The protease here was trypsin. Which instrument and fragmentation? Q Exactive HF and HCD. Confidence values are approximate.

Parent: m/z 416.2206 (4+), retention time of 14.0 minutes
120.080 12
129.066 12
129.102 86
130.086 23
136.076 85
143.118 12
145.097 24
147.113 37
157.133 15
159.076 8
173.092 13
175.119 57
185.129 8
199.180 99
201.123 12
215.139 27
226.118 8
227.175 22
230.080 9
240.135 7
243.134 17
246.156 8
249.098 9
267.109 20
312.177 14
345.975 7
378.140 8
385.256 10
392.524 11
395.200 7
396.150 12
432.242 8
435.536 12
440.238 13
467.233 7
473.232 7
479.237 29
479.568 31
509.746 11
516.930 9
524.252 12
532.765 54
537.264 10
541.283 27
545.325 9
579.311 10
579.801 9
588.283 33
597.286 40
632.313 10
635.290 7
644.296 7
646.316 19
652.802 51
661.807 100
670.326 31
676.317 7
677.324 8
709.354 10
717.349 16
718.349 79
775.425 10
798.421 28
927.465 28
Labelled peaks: y1 +R = 175.12; y2 +H = 312.18; y3 +Q = 440.24; y4 +T = 541.28; y5 +E = 670.33; y6 +K = 798.42; y7 +E = 927.47; y8++ +H = 532.77; y9++ +E = 597.29; y10++ +E = 661.81; y11++ +L = 718.35; y11+++ = 479.24; y12+++ +L = 516.93; b2 +IL = 227.18; y4-NH3 = 524.25; y9-H2O++ = 588.28; y10-H2O++ = 652.80; a2 = 199.18; int(LE-CO) = 215.14; int(LE) = 243.13; int(EH-H2O) = 249.10; int(EH) = 267.11; int(EEH-H2O) = 378.14; int(HEK) = 395.20; int(EEH) = 396.15; y11+++ isotope = 479.57
Peptide: ILLEEHEKETQHR (99%)
Mods: none | Elemental formula: C71H116N22O24 | Explained intensity: 59% | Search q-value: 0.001 | Neutral mass: 1660.853 Da